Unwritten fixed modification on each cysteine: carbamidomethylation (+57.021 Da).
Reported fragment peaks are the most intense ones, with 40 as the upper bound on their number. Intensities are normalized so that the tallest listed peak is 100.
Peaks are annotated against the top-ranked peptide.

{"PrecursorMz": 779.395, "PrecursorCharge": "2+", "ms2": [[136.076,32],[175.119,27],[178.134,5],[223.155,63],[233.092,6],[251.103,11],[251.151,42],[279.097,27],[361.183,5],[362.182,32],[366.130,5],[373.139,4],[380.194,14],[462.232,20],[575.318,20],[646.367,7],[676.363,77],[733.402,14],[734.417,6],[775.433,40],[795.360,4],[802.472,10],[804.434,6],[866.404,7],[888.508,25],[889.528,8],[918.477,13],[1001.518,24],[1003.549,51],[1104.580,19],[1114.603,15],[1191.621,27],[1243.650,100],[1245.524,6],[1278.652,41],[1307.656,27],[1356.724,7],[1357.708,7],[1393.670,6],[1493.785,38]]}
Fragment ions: 175.119 y1, 646.367 y6, 733.402 y7, 804.434 y8, 918.477 y9, 1307.656 y12, 251.151 b2, 380.194 b3, 1001.518 y10-CH4SO, 1114.603 y11-CH4SO, 1243.650 y12-CH4SO, 1356.724 y13-CH4SO, 362.182 b3-H2O, 223.155 a2
Proposed sequence: HIELM[Oxidation]NASPIGGFR
P(correct): 99%
Mods: oxidation on M5; Molecular formula: C68H108N20O20S; Intensity explained: 43%; Backbone bonds with an ion: 7 of 13; Neutral mass: 1556.775 Da

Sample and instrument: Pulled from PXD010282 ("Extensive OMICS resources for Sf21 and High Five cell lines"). The study covers Spodoptera frugiperda and Trichoplusia ni. The sample: strain: High Five; material: cells; extract: tryptic peptides, high pH reversed-phase prefractionated; method: MaxQuant Andromeda peak list, HCD FTMS. Proteins were cut into peptides with trypsin. The peak lists were processed by MaxQuant, which moves fragments of known charge to their 1+ m/z.